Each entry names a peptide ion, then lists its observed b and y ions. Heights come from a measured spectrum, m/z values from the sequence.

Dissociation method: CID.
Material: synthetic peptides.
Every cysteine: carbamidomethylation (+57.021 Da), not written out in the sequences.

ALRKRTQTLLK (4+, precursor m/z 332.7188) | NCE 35
147.11; 37 y1
157.11; 11 b4(3+)
171.12; 1 b3(2+)
185.13; 4 b2
187.14; 7 y3(2+)
209.15; 2 b5(3+)
235.17; 1 b4(2+)
237.67; 3 y4(2+)
260.20; 100 y2
285.52; 4 b7(3+)
287.18; 1 y7(3+)
301.70; 5 y5(2+)
313.22; 99 b5(2+)
319.20; 36 b8(3+)
356.89; 44 b9(3+)
363.74; 4 b6(2+)
373.28; 43 y3
381.92; 32 y9(3+)
394.59; 39 b10(3+)
419.61; 92 y10(3+)
427.77; 22 b7(2+)
430.27; 4 y7(2+)
469.32; 47 b4
474.33; 9 y4
478.29; 37 b8(2+)
494.32; 1 y8(2+)
534.84; 78 b9(2+)
591.38; 3 b10(2+)
602.39; 1 y5
625.43; 1 b5
703.43; 1 y6
854.53; 1 b7

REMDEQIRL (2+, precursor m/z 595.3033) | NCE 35
265.18; 1 y4(2+)
286.15; 3 b2
288.20; 2 y2
329.70; 1 y5(2+)
331.13; 1 b5(2+)
387.21; 1 y6(2+)
395.16; 1 b6(2+)
401.29; 3 y3
417.19; 4 b3
451.71; 1 b7(2+)
452.73; 1 y7(2+)
517.25; 1 y8(2+)
529.35; 49 y4
529.76; 49 b8(2+)
532.22; 100 b4
658.39; 86 y5
661.26; 16 b5
773.42; 5 y6
789.32; 17 b6
902.40; 11 b7
904.46; 8 y7
1033.50; 7 y8
1058.50; 1 b8

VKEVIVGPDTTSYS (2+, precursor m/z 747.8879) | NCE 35
228.17; 1 b2
269.11; 3 y2
356.15; 1 y3
357.21; 4 b3
363.23; 1 b7(2+)
456.28; 9 b4
457.19; 3 y4
469.27; 1 b9(2+)
558.24; 2 y5
569.37; 39 b5
570.32; 8 b11(2+)
613.83; 2 b12(2+)
668.43; 92 b6
673.27; 2 y6
695.37; 12 b13(2+)
698.35; 1 y13(2+)
725.46; 10 b7
770.32; 10 y7
822.51; 2 b8
827.34; 100 y8
926.41; 54 y9
937.54; 5 b9
1038.58; 4 b10
1039.49; 22 y10
1138.56; 1 y11
1139.63; 7 b11
1226.66; 12 b12
1267.61; 3 y12
1389.73; 1 b13
1395.70; 1 y13

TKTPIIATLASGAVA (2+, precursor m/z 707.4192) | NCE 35
230.15; 6 b2
260.16; 2 y3
317.18; 1 y4
331.20; 5 b3
363.23; 2 b7(2+)
404.21; 3 y5
428.25; 8 b4
470.30; 2 b9(2+)
475.25; 10 y6
541.33; 18 b5
549.33; 8 b11(2+)
577.84; 12 b12(2+)
588.34; 17 y7
613.36; 30 b13(2+)
654.42; 69 b6
662.90; 100 b14(2+)
689.38; 89 y8
725.46; 25 b7
760.42; 21 y9
826.50; 17 b8
873.50; 15 y10
939.59; 20 b9
986.59; 3 y11
1010.62; 9 b10
1083.64; 13 y12
1097.66; 5 b11
1154.68; 15 b12
1184.69; 6 y13
1225.72; 5 b13
1312.78; 1 y14
1324.78; 1 b14

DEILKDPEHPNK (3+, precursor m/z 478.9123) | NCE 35
147.11; 3 y1
245.08; 5 b2
248.14; 2 y4(2+)
261.16; 1 y2
300.17; 1 b5(2+)
312.66; 1 y5(2+)
358.16; 7 b3
358.21; 7 y3
361.19; 20 y6(2+)
406.21; 7 b7(2+)
418.70; 2 y7(2+)
470.73; 100 b8(2+)
482.75; 1 y8(2+)
495.27; 2 y4
539.26; 12 b9(2+)
539.29; 12 y9(2+)
587.79; 4 b10(2+)
595.83; 15 y10(2+)
599.34; 10 b5
624.31; 3 y5
644.81; 5 b11(2+)
660.35; 1 y11(2+)
714.37; 11 b6
721.36; 2 y6
811.42; 6 b7
836.39; 1 y7
940.46; 1 b8
964.48; 1 y8
1077.52; 1 b9
1077.57; 1 y9

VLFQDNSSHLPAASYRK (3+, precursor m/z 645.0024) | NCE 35
213.16; 5 b2
277.16; 1 y4(2+)
303.21; 1 y2
312.68; 1 y5(2+)
348.20; 1 y6(2+)
360.23; 2 b3
396.72; 8 y7(2+)
453.26; 1 y8(2+)
466.28; 1 y3
488.29; 1 b4
514.74; 4 b9(2+)
521.79; 1 y9(2+)
553.31; 2 y4
565.31; 1 y10(2+)
571.29; 3 b10(2+)
603.31; 2 b5
608.83; 4 y11(2+)
624.35; 3 y5
655.33; 1 b12(2+)
665.85; 5 y12(2+)
695.38; 2 y6
717.36; 1 b6
723.36; 21 y13(2+)
734.36; 1 b14(2+)
787.39; 25 y14(2+)
792.44; 10 y7
804.39; 1 b7
815.90; 1 b15(2+)
860.92; 100 y15(2+)
891.42; 1 b8
893.95; 1 b16(2+)
905.52; 1 y8
917.47; 7 y16(2+)
1028.48; 1 b9
1042.58; 1 y9
1129.61; 1 y10
1141.56; 2 b10
1216.64; 1 y11
1380.69; 1 b13

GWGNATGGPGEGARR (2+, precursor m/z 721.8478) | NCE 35
244.11; 18 b2
301.13; 7 b3
331.22; 4 y2
371.70; 11 y7(2+)
400.21; 9 y8(2+)
402.26; 4 y3
415.17; 8 b4
428.72; 17 y9(2+)
459.28; 100 y4
479.25; 30 y10(2+)
486.21; 20 b5
514.77; 40 y11(2+)
571.79; 29 y12(2+)
587.26; 9 b6
588.32; 10 y5
600.30; 65 y13(2+)
634.79; 6 b14(2+)
644.28; 10 b7
645.34; 10 y6
693.34; 23 y14(2+)
701.30; 55 b8
742.40; 16 y7
799.42; 18 y8
855.37; 5 b10
856.44; 22 y9
957.49; 16 y10
984.42; 33 b11
1028.52; 9 y11
1041.44; 3 b12
1112.48; 7 b13
1142.57; 2 y12
1199.59; 5 y13
1268.58; 70 b14

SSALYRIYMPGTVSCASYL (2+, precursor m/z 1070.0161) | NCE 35
359.19; 1 b4
382.20; 1 y3
453.23; 1 y4
522.26; 1 b5
543.28; 1 b9(2+)
613.27; 1 y5
620.31; 1 b11(2+)
670.84; 1 b12(2+)
678.36; 3 b6
700.30; 5 y6
720.37; 1 b13(2+)
791.44; 8 b7
799.37; 3 y7
809.39; 1 y14(2+)
890.92; 1 y15(2+)
900.41; 2 y8
922.94; 7 b17(2+)
947.47; 4 y16(2+)
954.50; 31 b8
957.43; 2 y9
982.98; 1 y17(2+)
1004.47; 11 b18(2+)
1026.50; 3 y18(2+)
1054.49; 81 y10
1085.54; 100 b9
1182.60; 2 b10
1185.53; 25 y11
1239.62; 1 b11
1340.67; 2 b12
1348.59; 6 y12
1439.74; 15 b13
1461.68; 3 y13
1526.77; 3 b14
1617.78; 2 y14
1686.80; 1 b15
1780.84; 1 y15
1844.87; 1 b17

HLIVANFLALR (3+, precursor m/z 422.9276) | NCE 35
126.08; 1 b2(2+)
144.61; 1 y2(2+)
175.12; 9 y1
180.12; 1 y3(2+)
232.15; 1 b4(2+)
236.67; 15 y4(2+)
251.15; 5 b2
288.20; 27 y2
310.20; 23 y5(2+)
359.24; 100 y3
364.23; 4 b3
367.22; 24 y6(2+)
398.23; 75 b7(2+)
452.27; 1 y8(2+)
454.77; 46 b8(2+)
463.30; 11 b4
472.32; 62 y4
490.29; 18 b9(2+)
508.82; 3 y9(2+)
534.34; 12 b5
546.83; 4 b10(2+)
565.36; 3 y10(2+)
619.39; 25 y5
648.38; 38 b6
733.44; 3 y6
795.45; 24 b7
979.57; 1 b9

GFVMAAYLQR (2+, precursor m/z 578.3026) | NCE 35
175.12; 9 y1
205.10; 11 b2
303.18; 43 y2
304.17; 49 b3
325.68; 1 y5(2+)
361.20; 1 y6(2+)
416.26; 48 y3
426.72; 7 y7(2+)
435.21; 21 b4
476.26; 41 y8(2+)
506.24; 69 b5
577.28; 1 b6
579.32; 1 y4
650.36; 100 y5
721.40; 89 y6
740.34; 45 b7
852.44; 84 y7
853.43; 83 b8
951.51; 15 y8
981.49; 30 b9
1098.58; 1 y9

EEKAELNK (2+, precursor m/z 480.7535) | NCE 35
147.11; 15 y1
259.09; 7 b2
261.16; 5 y2
294.14; 4 b5(2+)
350.68; 7 b6(2+)
351.71; 27 y6(2+)
374.24; 33 y3
387.19; 18 b3
407.70; 43 b7(2+)
416.23; 72 y7(2+)
458.22; 100 b4
503.28; 5 y4
574.32; 42 y5
587.27; 12 b5
700.35; 4 b6
702.41; 16 y6
814.39; 15 b7
831.46; 4 y7